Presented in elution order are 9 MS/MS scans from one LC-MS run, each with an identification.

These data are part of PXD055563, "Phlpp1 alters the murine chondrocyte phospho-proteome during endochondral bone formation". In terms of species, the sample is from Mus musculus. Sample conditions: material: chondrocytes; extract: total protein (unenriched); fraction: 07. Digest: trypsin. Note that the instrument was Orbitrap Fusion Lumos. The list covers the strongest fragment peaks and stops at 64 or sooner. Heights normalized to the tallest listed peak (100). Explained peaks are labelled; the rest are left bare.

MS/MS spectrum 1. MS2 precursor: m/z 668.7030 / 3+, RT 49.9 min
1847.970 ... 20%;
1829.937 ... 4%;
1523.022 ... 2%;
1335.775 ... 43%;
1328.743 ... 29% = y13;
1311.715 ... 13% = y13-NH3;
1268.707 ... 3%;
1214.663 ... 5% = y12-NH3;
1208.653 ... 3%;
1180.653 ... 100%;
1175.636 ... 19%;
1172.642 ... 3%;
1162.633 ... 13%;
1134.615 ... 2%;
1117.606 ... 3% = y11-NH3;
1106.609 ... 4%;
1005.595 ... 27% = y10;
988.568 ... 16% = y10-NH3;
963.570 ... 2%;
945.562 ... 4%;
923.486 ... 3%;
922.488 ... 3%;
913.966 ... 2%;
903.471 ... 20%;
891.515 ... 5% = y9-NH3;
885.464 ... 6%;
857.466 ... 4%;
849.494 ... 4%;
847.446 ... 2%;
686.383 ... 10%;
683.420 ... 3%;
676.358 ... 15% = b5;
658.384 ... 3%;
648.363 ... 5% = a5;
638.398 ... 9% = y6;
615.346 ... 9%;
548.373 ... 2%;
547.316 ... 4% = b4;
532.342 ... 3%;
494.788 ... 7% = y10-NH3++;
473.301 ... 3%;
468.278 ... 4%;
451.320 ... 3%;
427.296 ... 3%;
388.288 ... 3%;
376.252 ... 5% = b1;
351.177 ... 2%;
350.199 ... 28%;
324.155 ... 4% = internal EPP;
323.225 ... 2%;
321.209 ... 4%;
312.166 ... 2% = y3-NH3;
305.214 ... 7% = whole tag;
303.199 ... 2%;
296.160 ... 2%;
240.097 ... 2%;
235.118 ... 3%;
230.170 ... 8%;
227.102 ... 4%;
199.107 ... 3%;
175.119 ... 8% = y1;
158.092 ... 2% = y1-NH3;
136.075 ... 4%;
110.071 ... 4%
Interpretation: (+304.21)-AGGGEPPEPGGRPVLGPR
ID confidence: 90%
Elemental formula: C81[13C]7H143N25[15N]2O26
Precursor mass error: -0.1 ppm
Bond coverage: 6 of 17
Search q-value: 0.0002
Source protein: Proteasome activator complex subunit 4 (Psme4, Q5SSW2)
Stretches of unproven order: P6-E8, P9-R12, P13-P17

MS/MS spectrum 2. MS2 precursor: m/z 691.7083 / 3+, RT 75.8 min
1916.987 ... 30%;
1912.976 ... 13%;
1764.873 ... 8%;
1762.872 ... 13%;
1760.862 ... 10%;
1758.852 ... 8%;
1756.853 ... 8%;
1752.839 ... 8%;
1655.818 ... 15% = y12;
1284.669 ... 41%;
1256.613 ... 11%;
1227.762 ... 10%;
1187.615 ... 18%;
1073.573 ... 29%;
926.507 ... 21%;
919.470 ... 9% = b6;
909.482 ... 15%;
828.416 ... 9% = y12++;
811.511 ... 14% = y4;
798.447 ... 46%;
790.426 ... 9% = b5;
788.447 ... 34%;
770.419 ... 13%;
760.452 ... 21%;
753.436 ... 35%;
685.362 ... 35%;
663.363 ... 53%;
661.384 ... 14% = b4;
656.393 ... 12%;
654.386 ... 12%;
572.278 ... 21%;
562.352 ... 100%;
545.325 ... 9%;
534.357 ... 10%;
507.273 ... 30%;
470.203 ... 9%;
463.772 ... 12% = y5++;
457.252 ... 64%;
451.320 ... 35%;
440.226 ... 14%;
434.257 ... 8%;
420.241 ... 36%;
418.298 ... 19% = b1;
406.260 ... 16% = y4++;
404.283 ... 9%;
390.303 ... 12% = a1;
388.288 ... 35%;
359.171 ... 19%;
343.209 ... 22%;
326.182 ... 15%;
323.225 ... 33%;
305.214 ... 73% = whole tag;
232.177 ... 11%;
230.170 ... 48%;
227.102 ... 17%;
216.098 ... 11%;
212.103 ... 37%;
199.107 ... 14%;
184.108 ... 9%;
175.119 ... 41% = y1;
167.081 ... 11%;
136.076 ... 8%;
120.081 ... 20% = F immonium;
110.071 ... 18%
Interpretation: (+304.21)-IGADEEIDDFK(+304.21)GR
ID confidence: 90%
Elemental formula: C78[13C]14H147N19[15N]4O30
Precursor mass error: -0.2 ppm
Bond coverage: 7 of 12
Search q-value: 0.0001
Source protein: Peptidyl-prolyl cis-trans isomerase-like 4 (Ppil4, Q9CXG3)
Stretches of unproven order: G2-D4, I7-D8, F10-G12

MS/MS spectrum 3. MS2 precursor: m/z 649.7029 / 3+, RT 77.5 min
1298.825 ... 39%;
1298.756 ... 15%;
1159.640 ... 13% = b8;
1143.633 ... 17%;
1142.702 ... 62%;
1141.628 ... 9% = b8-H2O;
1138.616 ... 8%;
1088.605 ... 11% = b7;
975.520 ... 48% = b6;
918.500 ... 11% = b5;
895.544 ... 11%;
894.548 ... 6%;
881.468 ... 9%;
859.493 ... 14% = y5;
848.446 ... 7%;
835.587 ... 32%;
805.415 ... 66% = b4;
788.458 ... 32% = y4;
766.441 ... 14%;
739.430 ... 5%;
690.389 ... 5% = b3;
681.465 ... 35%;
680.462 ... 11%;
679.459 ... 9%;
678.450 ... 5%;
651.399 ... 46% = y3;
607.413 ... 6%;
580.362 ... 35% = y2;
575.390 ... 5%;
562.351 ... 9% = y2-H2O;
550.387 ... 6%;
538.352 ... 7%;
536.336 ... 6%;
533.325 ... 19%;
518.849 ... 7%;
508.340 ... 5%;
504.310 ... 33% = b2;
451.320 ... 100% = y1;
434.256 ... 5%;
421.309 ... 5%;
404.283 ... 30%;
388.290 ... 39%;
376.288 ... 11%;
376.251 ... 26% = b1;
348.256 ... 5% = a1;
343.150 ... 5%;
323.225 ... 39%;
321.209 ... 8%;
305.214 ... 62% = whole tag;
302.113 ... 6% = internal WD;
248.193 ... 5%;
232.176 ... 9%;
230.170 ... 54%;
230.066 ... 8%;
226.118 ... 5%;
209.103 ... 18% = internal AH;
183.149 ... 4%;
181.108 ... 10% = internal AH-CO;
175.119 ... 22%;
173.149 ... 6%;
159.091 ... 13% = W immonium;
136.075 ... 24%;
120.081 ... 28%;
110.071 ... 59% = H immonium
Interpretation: (+304.21)-AQWDIGIAHAEK(+304.21)
ID confidence: 99%
Elemental formula: C76[13C]14H141N19[15N]4O24
Precursor mass error: -0.1 ppm
Bond coverage: 11 of 11
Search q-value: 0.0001
Source protein: Histone-lysine N-methyltransferase NSD3 (Nsd3, Q6P2L6)
Stretches of unproven order: none

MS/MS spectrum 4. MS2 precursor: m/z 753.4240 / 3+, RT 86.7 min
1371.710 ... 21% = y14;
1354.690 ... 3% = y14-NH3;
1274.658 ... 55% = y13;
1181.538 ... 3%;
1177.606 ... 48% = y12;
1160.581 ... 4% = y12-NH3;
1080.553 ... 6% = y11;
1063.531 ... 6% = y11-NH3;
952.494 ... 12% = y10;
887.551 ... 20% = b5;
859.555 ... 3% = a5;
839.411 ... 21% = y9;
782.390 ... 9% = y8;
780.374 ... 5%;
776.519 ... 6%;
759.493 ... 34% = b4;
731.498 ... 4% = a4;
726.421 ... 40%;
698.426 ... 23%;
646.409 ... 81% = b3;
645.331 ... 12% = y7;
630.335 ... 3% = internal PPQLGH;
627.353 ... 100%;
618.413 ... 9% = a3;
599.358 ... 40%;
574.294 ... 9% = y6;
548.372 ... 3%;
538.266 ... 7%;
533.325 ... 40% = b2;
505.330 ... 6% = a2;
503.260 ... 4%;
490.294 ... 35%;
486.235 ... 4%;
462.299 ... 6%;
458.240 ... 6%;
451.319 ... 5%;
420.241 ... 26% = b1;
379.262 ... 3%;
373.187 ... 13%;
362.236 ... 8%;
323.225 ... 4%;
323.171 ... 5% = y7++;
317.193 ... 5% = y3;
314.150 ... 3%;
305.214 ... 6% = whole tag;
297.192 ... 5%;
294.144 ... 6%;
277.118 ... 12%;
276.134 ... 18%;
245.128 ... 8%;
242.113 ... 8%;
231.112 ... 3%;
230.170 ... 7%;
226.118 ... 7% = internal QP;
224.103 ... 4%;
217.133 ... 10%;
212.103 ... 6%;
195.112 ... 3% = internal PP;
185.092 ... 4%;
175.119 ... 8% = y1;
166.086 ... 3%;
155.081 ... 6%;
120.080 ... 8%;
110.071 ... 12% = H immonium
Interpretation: (+304.21)-DLLLQPPPQLGHAGAEAAR
ID confidence: 99%
Elemental formula: C94[13C]7H165N27[15N]2O29
Precursor mass error: -0.1 ppm
Bond coverage: 15 of 18
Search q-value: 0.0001
Source protein: Interferon regulatory factor 2-binding protein 2 (Irf2bp2, E9Q1P8)
Stretches of unproven order: G14-E16

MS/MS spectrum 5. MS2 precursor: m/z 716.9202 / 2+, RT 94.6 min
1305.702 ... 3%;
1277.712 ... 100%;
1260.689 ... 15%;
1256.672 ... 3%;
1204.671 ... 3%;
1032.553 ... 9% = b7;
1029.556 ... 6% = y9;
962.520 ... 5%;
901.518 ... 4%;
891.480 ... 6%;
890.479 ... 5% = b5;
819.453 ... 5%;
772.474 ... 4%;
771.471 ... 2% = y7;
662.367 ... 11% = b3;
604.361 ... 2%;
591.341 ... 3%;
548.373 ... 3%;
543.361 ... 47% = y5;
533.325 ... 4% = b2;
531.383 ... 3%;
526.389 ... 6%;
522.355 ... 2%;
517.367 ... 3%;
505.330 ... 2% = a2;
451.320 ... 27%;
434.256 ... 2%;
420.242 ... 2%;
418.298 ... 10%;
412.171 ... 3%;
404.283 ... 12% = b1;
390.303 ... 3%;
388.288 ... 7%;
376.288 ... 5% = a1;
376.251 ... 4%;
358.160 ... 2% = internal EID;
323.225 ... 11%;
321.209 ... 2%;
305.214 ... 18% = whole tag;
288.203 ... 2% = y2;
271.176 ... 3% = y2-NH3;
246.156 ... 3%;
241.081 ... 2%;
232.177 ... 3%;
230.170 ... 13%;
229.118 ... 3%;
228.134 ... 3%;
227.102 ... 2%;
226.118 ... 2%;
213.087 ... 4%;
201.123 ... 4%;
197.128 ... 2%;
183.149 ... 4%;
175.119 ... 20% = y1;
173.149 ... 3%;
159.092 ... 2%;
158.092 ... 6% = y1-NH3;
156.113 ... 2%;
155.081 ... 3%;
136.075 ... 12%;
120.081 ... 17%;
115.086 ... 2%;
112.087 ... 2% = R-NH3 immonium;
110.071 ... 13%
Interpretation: (+304.21)-VEEIDAAILR
ID confidence: 99%
Elemental formula: C57[13C]7H110N14[15N]2O20
Precursor mass error: +0.0 ppm
Bond coverage: 7 of 9
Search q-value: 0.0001
Source protein: Dystonin (Dst, Q91ZU6)
Stretches of unproven order: I4-D5

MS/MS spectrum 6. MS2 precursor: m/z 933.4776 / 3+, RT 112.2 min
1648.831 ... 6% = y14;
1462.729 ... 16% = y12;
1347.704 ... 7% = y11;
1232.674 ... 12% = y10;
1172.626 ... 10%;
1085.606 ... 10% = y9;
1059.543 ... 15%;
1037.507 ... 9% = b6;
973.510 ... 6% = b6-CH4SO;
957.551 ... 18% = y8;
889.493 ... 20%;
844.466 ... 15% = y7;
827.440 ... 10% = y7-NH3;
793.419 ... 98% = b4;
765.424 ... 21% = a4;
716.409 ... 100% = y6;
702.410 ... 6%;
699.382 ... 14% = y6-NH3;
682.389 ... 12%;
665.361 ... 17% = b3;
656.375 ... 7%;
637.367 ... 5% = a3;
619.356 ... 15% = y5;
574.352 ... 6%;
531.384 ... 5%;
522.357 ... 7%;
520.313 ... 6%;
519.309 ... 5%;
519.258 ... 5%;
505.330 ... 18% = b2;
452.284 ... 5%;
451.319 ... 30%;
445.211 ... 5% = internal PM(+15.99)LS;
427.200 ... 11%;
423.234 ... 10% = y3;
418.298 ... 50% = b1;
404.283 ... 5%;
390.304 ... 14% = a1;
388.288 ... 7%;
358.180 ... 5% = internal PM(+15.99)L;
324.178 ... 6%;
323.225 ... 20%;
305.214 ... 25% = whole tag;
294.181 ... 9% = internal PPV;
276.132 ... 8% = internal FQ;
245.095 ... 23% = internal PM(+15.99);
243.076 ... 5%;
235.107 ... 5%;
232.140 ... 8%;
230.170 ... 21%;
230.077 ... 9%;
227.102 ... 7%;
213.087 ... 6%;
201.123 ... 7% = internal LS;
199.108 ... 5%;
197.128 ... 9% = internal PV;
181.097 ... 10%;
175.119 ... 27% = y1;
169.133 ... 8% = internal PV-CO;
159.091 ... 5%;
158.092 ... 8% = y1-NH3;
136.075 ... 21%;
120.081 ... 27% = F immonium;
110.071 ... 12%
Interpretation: (+304.21)-LSC(+57.02)QPM(+15.99)LSVDDFQLQPPVTFR
ID confidence: 99%
Elemental formula: C118[13C]7H197N29[15N]2O37S2
Precursor mass error: +0.2 ppm
Bond coverage: 16 of 20
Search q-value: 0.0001
Source protein: Nucleoplasmin-3 (Npm3, Q9CPP0)
Stretches of unproven order: P5-M6, S8-V9, P17-V18, T19-F20

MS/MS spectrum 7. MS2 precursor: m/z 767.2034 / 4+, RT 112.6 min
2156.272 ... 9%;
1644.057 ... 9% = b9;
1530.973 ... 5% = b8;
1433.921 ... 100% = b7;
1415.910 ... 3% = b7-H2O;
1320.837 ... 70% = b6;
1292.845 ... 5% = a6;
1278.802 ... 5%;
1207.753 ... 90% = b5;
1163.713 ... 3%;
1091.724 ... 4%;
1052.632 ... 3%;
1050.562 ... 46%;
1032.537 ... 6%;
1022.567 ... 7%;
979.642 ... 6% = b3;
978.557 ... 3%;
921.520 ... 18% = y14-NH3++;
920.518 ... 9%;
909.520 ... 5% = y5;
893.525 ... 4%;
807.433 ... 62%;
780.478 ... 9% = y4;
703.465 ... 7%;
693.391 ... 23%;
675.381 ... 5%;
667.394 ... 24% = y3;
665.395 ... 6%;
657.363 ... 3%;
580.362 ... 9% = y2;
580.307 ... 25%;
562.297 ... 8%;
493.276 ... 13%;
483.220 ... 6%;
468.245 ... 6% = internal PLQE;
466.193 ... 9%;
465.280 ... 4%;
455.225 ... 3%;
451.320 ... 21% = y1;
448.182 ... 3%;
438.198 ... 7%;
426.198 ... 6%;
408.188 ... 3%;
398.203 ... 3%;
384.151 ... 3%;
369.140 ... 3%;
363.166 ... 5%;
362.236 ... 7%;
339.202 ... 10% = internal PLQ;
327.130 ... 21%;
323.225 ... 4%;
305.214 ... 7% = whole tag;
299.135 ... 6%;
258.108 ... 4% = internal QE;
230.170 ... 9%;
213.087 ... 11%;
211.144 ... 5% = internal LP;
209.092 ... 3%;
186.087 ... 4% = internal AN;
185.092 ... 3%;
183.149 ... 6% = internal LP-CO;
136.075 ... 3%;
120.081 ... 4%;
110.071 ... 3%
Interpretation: (+304.21)-K(+304.21)LELDILPLQEANAELSEK(+304.21)
ID confidence: 99%
Elemental formula: C119[13C]21H236N26[15N]6O42
Precursor mass error: +0.1 ppm
Bond coverage: 11 of 18
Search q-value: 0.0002
Source protein: Nucleoprotein TPR (Tpr, F6ZDS4)
Stretches of unproven order: K1-E3, L4-D5, Q10-A14

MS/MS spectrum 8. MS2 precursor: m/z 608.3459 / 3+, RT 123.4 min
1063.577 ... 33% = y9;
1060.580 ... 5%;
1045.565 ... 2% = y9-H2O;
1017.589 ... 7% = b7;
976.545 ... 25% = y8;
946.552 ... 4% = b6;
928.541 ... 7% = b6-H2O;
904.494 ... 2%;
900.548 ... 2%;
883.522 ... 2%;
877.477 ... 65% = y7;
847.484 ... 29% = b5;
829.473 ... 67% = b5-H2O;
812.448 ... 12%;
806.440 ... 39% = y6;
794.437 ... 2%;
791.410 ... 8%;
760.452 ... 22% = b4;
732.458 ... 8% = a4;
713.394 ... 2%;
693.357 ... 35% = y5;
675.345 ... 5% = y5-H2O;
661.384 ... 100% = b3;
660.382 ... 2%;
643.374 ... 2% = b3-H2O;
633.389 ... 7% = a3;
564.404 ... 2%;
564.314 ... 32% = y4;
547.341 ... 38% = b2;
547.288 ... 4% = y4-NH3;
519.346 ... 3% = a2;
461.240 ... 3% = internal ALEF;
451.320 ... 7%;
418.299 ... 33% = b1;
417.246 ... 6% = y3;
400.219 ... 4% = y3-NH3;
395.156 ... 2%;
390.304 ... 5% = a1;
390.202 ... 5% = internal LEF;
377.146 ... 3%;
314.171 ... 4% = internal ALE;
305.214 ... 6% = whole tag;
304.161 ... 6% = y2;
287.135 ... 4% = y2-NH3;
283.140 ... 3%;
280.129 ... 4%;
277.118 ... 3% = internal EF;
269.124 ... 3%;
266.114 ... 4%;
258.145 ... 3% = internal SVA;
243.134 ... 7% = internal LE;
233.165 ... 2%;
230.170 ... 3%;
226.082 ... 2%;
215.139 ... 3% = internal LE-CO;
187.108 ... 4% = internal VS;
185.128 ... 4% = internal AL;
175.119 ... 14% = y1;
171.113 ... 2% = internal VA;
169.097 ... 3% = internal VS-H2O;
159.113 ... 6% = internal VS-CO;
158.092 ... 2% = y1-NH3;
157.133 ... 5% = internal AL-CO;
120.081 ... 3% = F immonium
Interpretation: (+304.21)-LENVSVALEFLER
ID confidence: 99%
Elemental formula: C76[13C]7H136N18[15N]2O25
Precursor mass error: -0.1 ppm
Bond coverage: 12 of 12
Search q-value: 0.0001
Source protein: Filamin-C (Flnc, Q8VHX6)
Stretches of unproven order: none

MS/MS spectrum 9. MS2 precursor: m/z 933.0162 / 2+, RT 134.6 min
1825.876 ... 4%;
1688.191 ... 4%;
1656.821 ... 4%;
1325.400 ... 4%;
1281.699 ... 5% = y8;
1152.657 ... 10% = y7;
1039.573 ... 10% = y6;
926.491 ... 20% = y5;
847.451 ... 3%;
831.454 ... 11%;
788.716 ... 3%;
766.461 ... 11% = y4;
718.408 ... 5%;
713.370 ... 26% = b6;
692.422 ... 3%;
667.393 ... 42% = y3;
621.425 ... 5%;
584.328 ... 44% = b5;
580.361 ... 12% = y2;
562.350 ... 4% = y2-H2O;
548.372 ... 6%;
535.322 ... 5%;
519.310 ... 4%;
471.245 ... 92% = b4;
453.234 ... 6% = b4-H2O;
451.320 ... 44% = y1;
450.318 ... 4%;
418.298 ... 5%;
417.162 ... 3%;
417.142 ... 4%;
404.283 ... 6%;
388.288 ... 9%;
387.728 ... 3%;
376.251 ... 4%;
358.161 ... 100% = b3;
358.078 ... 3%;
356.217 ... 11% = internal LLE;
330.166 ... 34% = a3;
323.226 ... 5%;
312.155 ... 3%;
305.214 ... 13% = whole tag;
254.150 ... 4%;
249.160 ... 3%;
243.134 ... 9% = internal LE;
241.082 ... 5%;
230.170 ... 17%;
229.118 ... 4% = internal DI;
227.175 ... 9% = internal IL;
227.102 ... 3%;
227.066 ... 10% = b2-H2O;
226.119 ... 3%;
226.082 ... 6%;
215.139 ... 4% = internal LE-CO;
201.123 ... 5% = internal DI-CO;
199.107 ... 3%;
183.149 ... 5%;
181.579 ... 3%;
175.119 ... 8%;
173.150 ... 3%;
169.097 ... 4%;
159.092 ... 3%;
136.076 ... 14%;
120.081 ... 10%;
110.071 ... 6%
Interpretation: (+42.01)-SDILLELLC(+57.02)VSEK(+304.21)
ID confidence: 99%
Elemental formula: C76[13C]7H142N16[15N]2O27S
Precursor mass error: -0.5 ppm
Bond coverage: 10 of 12
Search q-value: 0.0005
Source protein: Inositol polyphosphate 1-phosphatase (Inpp1, P49442)
Stretches of unproven order: S1-I3